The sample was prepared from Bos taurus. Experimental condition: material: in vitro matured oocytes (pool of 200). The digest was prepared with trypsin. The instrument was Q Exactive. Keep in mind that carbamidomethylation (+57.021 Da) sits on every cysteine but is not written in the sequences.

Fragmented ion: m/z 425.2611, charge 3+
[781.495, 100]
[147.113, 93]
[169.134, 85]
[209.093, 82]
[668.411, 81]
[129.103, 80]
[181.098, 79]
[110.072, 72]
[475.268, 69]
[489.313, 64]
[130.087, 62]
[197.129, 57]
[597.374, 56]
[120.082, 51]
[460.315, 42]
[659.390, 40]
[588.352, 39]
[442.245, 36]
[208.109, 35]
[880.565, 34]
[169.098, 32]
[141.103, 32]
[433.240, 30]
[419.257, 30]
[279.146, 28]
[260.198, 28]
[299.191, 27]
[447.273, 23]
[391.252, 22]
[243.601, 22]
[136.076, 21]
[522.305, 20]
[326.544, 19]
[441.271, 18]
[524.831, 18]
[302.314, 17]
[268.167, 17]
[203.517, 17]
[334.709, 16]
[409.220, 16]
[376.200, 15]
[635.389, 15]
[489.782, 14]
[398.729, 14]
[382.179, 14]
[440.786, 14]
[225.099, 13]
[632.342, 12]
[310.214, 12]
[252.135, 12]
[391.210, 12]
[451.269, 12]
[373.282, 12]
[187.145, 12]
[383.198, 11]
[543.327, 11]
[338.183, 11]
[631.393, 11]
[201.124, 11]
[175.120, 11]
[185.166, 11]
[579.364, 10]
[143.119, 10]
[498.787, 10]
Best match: QPAPVLAHSLLK (very strong)
Modified residues: none | Error: +4.8 ppm | Explained intensity: 78% | Bonds covered: 10 of 11 | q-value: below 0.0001 | Protein: NACHT, LRR and PYD domains-containing protein 5 (NLRP5, Q647I9) | Position in protein: 286-297 | Species: Bos taurus
Labelled peaks:
[781.495, 100] y7
[147.113, 93] y1
[169.134, 85] internal PV-CO
[209.093, 82] b2-NH3
[668.411, 81] y6
[129.103, 80] y1-H2O
[181.098, 79] unassigned
[110.072, 72] imm H
[475.268, 69] b5-H2O
[489.313, 64] y9++
[130.087, 62] y1-NH3
[197.129, 57] internal PV
[597.374, 56] y5
[120.082, 51] unassigned
[460.315, 42] y4
[659.390, 40] b7-H2O
[588.352, 39] b6-H2O
[442.245, 36] b9-H2O++
[208.109, 35] b2-H2O
[880.565, 34] y8
[169.098, 32] internal PA
[141.103, 32] internal PA-CO
[433.240, 30] unassigned
[419.257, 30] precursor-H2O+++
[279.146, 28] b3-H2O
[260.198, 28] y2
[299.191, 27] y5++
[447.273, 23] unassigned
[391.252, 22] y7++
[243.601, 22] unassigned
[136.076, 21] unassigned
[522.305, 20] unassigned
[326.544, 19] y9+++
[441.271, 18] unassigned
[524.831, 18] y10++
[302.314, 17] unassigned
[268.167, 17] internal APV
[203.517, 17] unassigned
[334.709, 16] y6++
[409.220, 16] internal LAHS
[376.200, 15] b4-H2O
[635.389, 15] unassigned
[489.782, 14] unassigned
[398.729, 14] b8-H2O++
[382.179, 14] unassigned
[440.786, 14] y8++
[225.099, 13] internal HS
[632.342, 12] unassigned
[310.214, 12] internal PVL
[252.135, 12] unassigned
[391.210, 12] unassigned
[451.269, 12] internal HSLL
[373.282, 12] y3
[187.145, 12] y3++
[383.198, 11] unassigned
[543.327, 11] unassigned
[338.183, 11] internal HSL
[631.393, 11] unassigned
[201.124, 11] internal SL
[175.120, 11] unassigned
[185.166, 11] unassigned
[579.364, 10] y5-H2O
[143.119, 10] unassigned
[498.787, 10] b10-H2O++